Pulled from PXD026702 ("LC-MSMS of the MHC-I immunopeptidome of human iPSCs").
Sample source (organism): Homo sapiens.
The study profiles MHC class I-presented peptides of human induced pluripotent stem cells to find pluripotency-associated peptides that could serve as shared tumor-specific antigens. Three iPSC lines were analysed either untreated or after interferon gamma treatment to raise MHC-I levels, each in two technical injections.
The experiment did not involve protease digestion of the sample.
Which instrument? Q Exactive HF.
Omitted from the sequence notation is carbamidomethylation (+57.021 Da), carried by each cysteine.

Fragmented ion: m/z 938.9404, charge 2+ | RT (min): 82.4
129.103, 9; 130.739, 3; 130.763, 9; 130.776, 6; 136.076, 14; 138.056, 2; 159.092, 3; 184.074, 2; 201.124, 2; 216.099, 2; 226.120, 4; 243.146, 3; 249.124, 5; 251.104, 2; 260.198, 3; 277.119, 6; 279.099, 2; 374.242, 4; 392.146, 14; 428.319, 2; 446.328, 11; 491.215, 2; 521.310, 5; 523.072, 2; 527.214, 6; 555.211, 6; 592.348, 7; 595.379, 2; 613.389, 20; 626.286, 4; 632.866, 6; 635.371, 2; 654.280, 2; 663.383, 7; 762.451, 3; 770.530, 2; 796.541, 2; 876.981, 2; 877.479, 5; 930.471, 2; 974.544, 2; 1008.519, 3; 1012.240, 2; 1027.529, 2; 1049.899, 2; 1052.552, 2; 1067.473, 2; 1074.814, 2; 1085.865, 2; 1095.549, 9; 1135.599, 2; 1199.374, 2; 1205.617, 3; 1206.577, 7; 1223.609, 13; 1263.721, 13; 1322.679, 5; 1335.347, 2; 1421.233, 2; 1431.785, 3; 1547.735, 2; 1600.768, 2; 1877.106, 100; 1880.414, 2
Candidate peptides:
- FEDYVQSMDVAAFNKI	0.99
Modifications: none
Molecular formula: C85H125N19O27S
Share of listed intensity explained: 34%
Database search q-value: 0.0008
Organism: Homo sapiens
Neutral mass: 1875.866 Da
Marked peaks:
392.146  b3
136.076  imm(Y)
1223.609  y11
1095.549  y10
592.348  y5
663.383  y6
1206.577  y11-NH3
527.214  a4
277.119  b2
555.211  b4
1322.679  y12
521.310  y4
877.479  y8
249.124  a2
374.242  y3
626.286  a5
260.198  y2
762.451  y7
1008.519  y9
654.280  b5
1600.768  y14